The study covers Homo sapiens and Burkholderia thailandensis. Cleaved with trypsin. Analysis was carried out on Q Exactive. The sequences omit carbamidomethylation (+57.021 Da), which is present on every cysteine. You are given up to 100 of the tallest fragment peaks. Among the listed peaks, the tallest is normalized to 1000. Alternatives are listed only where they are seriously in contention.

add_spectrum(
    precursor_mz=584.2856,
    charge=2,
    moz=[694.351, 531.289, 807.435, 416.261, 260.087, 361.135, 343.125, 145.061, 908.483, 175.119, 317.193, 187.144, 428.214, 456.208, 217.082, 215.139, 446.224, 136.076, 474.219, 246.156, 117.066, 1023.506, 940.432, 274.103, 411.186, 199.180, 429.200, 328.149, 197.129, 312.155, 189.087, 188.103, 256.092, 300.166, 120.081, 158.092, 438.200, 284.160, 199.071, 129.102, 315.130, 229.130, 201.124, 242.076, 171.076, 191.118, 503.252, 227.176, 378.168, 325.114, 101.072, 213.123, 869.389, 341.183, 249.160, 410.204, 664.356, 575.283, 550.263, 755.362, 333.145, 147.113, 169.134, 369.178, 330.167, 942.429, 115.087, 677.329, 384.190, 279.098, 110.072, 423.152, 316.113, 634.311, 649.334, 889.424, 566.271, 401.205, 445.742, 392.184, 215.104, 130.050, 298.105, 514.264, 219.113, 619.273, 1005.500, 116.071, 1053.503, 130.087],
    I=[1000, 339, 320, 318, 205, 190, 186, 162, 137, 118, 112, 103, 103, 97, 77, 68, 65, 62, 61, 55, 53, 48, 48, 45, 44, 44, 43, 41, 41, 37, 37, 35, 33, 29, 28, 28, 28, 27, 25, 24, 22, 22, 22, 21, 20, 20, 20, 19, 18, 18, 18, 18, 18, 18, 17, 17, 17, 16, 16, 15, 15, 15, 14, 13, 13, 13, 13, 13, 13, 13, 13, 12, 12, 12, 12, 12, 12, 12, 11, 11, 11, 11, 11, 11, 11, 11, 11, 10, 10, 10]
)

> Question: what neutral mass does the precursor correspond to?
1166.557 Da, which is the difference m/z − 1.00728 multiplied by 2.

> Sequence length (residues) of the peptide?
Residues: 11.

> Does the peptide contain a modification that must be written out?
None.

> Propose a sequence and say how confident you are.
1. SGDTLYDVAAR - 99%

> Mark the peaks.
{"a2": 117.066, "imm(Y)": 136.076, "b2": 145.061, "y1-NH3": 158.092, "y1": 175.119, "int TL-CO": 187.144, "int DT-CO": 189.087, "int TL-H2O": 197.129, "int DT-H2O": 199.071, "int DV": 215.104, "int TL": 215.139, "int DT": 217.082, "y2-NH3": 229.130, "b3-H2O": 242.076, "y2": 246.156, "int GDT-H2O": 256.092, "b3": 260.087, "int GDT": 274.103, "int YD": 279.098, "y3-NH3": 300.166, "int DTL-H2O": 312.155, "y3": 317.193, "int DTL": 330.167, "b4-H2O": 343.125, "b4": 361.135, "int YDV": 378.168, "int LYD": 392.184, "y4": 416.261, "y8-H2O²⁺": 445.742, "a5": 446.224, "b5-H2O": 456.208, "b5": 474.219, "y9-H2O²⁺": 503.252, "y5-NH3": 514.264, "y5": 531.289, "parent-H2O²⁺": 575.283, "b6-H2O": 619.273, "y6-NH3": 677.329, "y6": 694.351, "y7": 807.435, "y8": 908.483, "y9-H2O": 1005.500, "y9": 1023.506}

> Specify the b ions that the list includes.
b2, b3, b4 and b5.

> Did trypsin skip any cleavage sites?
Zero missed sites.

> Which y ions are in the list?
y1, y2, y3, y4, y5, y6, y7, y8 and y9.